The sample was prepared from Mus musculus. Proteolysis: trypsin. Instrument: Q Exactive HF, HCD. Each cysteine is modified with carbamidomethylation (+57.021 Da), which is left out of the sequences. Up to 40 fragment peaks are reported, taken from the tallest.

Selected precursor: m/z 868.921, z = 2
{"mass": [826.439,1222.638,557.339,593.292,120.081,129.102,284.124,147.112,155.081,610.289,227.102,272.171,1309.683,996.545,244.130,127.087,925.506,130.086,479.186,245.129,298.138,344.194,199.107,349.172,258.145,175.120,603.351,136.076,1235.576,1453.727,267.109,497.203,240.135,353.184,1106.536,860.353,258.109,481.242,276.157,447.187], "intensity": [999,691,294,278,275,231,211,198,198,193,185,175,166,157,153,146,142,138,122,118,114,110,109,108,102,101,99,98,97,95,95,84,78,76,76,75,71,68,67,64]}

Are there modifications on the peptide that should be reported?
No reportable modification.

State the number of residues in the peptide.
It contains 18 residues.

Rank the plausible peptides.
GPEGSSPEAVPGDATIPR
ID confidence: 0.99
Alternatives: none

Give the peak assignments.
175.12 → y1
272.17 → y2
557.34 → y5
826.44 → y8
925.51 → y9
996.55 → y10
1222.64 → y12
1309.68 → y13
1453.73 → y15
155.08 → b2
284.12 → b3
497.20 → b6-H2O
127.09 → a2
199.11 → internal PE-CO
227.10 → internal PE
298.14 → internal PEA

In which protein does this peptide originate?
Polyamine-modulated factor 1 (Pmf1, Q9CPV5), residues 14 to 31.